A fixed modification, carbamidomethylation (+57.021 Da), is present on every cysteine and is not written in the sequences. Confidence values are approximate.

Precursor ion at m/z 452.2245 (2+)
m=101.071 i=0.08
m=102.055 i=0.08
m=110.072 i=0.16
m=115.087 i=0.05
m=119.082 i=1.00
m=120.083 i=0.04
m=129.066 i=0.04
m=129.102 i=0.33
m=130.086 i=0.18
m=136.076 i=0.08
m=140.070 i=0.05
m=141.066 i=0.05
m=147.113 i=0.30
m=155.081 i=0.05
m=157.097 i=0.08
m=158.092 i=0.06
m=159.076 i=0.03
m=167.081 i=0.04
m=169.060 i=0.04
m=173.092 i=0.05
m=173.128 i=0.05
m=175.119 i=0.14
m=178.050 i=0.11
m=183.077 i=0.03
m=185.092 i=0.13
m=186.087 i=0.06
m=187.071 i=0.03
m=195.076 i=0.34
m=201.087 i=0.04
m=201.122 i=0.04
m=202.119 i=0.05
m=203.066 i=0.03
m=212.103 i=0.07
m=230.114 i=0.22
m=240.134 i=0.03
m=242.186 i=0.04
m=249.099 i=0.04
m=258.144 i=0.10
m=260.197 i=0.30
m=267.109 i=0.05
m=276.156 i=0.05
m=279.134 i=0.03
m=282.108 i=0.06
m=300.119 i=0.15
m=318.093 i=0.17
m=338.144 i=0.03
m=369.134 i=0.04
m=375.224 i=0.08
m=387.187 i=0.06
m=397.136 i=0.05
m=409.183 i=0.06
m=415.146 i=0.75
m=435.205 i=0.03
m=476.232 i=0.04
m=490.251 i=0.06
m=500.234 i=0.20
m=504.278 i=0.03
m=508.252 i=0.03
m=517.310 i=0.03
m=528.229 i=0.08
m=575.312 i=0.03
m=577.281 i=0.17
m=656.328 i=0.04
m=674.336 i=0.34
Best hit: TQPSDDLK
Assignment confidence: 99%
Modifications: none | Error: -0.1 ppm | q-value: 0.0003 | Source protein: Superoxide dismutase [Mn], mitochondrial (Sod2, Q00637) | Residues: 103-110 | Protein's organism: Drosophila melanogaster
Matched peaks:
immonium Q 101.071
y_1-H2O 129.102
y_1-NH3 130.086
y_1 147.113
a_2 202.119
b_2-H2O 212.103
b_2 230.114
y_2-H2O 242.186
y_2 260.197
internal-PSD-H2O 282.108
internal-PSD 300.119
internal-SDD 318.093
y_3 375.224
internal-PSDD 415.146
y_4 490.251
internal-PSDDL 528.229
y_5 577.281
y_6-H2O 656.328
y_6 674.336

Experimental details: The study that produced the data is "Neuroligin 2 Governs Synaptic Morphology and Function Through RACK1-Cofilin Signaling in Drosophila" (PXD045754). Species of origin: Drosophila melanogaster. Recorded for this sample: extract: affinity pull-down. Digestion was done with trypsin. How were the spectra acquired? On Q Exactive, using HCD.